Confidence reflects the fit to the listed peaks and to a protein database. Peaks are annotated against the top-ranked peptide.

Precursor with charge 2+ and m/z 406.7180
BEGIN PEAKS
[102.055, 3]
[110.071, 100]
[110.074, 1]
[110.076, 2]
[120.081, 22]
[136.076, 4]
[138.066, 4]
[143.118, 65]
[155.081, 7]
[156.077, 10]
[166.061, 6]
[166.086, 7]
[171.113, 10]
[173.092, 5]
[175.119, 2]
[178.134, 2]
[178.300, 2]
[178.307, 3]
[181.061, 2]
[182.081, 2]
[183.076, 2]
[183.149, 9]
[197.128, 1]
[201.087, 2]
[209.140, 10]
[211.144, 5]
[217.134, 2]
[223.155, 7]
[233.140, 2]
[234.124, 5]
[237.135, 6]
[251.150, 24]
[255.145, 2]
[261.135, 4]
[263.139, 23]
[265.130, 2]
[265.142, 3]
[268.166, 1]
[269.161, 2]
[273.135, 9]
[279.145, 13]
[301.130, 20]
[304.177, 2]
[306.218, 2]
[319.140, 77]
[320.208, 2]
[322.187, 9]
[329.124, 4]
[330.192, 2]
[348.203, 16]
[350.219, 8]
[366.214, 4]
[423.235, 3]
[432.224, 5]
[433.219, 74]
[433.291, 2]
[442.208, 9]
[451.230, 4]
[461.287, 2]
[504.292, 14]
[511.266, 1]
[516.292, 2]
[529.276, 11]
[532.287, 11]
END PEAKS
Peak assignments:
mz,ion
166.086,y(1) +F
263.139,y(2) +P
201.087,b(2) +EA
451.230,b(4) +IH
183.076,b(2)-H2O
433.219,b(4)-H2O
532.287,b(5)-H2O
102.055,a(1)
173.092,a(2)
423.235,a(4)
322.187,int. AIH
350.219,int. IHV
110.071,Imm-H
120.081,Imm-F
Interpretation: EAIHVPF (95%)
Modifications: none
Formula: C39H57N9O10
Error: -1.7 ppm
Share of listed intensity explained: 40%
From protein: Uncharacterized protein (O3P69_015352, A0AAW0T525)
Protein positions: 1299-1305
Protein's organism: Scylla paramamosain
Residues whose order the peaks leave open: E1-A2, I3-H4

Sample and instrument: Biological source: Scylla paramamosain. Proteolysis was carried out with trypsin. Acquisition: HCD on Orbitrap Fusion Lumos.